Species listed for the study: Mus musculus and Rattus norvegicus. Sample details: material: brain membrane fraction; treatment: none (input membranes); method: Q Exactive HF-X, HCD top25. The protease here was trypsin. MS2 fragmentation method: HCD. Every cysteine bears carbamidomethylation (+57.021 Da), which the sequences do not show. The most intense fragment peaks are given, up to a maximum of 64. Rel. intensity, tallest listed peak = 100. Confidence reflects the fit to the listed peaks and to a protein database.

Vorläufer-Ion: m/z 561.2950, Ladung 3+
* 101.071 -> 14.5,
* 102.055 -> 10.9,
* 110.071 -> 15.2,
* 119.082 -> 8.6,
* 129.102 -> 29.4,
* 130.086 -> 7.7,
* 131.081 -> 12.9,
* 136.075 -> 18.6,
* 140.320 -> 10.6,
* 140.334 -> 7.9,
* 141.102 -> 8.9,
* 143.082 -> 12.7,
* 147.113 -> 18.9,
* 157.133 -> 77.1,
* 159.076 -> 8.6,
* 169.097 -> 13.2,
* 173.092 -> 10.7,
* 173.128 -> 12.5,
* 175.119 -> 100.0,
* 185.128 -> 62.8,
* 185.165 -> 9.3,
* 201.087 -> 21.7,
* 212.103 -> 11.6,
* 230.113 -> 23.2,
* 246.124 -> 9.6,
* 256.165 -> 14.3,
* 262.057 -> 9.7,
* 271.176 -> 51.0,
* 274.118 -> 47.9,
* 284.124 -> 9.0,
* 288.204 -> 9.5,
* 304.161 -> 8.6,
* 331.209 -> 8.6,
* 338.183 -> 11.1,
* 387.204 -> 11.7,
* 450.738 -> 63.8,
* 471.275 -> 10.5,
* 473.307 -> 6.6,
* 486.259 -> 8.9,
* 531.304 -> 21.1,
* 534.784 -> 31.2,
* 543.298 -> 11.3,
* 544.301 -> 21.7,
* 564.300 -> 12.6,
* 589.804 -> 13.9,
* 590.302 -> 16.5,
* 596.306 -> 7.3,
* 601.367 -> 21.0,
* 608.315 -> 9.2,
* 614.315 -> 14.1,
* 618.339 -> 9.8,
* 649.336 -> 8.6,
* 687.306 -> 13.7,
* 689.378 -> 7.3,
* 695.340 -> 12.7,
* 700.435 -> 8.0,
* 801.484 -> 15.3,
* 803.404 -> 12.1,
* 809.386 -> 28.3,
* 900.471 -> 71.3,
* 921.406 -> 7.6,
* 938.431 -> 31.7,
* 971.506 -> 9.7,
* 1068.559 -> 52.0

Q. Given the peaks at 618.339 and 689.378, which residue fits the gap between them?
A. The match is alanine (A): gap 71.039, residue mass 71.037.

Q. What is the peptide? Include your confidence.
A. LAAETQPAPNASPMKR
Estimated confidence: 0.99

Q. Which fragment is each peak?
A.
101.071: Q immonium
102.055: E immonium
131.081: int. AS-CO
141.102: int. PA-CO
143.082: int. AA
157.133: a(2)
159.076: int. AS
169.097: int. PA
173.092: int. AE-CO
175.119: y(1)
185.128: b(2)
201.087: int. AE
212.103: int. PN
230.113: int. TQ
256.165: b(3)
450.738: y(8)++
486.259: b(5)
531.304: y(4)
534.784: y(10)++
589.804: y(11)-H2O++
590.302: y(11)-NH3++
596.306: b(6)-H2O
614.315: b(6)
618.339: y(5)
649.336: y(12)++
689.378: y(6)
900.471: y(8)
971.506: y(9)
1068.559: y(10)
Probably co-isolated: ALENSNYGVR, 2+, precursor 561.78. Ions: y(3) 331.209, y(5) 608.315, y(6) 695.340, y(7) 809.386, y(8) 938.431